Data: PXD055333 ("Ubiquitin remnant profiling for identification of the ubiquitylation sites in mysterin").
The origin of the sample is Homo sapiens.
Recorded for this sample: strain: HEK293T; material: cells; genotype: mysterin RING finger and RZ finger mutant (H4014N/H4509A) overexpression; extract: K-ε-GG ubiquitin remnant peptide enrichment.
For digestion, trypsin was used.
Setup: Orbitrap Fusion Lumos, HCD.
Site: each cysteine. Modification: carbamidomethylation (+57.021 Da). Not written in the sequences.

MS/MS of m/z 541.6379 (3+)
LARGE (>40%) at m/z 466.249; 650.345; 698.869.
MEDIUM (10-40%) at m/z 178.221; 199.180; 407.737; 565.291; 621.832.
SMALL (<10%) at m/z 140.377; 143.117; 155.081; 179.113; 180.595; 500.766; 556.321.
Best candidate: LLPGLEADSK[GG]PGRR
Confidence: good
Modified residues: a diglycine remnant of ubiquitin on K10
Formula: C69H119N23O22
Mass error: +1.1 ppm
Share of listed intensity explained: 83%
Backbone bonds with an ion: 6 of 13
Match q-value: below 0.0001
Protein: Dynein axonemal assembly factor 5 (DNAAF5, Q86Y56)
Position in protein: 34-47
Organism: Homo sapiens
Residues whose order the peaks leave open: A7-D8, S9-R14
Peak assignments: {"int. PG": 155.081, "a2": 199.180, "y6(2+)": 407.737, "y12(3+)": 466.249, "y8(2+)": 500.766, "y9(2+)": 565.291, "y10(2+)": 621.832, "y11(2+)": 650.345, "y12(2+)": 698.869}